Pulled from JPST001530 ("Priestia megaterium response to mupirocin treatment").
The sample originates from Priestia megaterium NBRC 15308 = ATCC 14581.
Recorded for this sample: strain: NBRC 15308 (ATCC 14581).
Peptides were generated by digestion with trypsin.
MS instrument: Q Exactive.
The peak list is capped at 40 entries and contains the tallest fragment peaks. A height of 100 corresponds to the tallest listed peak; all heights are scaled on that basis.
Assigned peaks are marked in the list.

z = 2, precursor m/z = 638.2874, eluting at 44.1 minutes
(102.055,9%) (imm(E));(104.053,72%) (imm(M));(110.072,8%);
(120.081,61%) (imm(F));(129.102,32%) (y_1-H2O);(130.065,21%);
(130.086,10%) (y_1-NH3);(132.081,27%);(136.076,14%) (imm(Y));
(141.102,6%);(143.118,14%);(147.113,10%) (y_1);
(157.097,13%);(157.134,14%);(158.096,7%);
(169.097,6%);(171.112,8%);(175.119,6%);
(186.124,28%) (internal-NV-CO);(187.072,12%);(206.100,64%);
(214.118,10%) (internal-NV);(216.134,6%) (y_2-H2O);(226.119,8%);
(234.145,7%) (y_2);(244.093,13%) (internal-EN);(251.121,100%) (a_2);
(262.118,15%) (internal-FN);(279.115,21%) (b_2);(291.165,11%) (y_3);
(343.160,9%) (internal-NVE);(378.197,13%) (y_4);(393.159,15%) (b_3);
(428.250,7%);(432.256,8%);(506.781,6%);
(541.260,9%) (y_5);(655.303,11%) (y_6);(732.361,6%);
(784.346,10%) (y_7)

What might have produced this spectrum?
- MFNVENYSGSK	0.99

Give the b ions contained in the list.
b2 and b3.

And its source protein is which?
GAF domain protein (BG04_1799, A0A0B6ARN4), residues 1 to 11.

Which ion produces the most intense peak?
Peak m/z 251.121 -> a_2: the first 2 residues (MF), charge 1+, minus CO.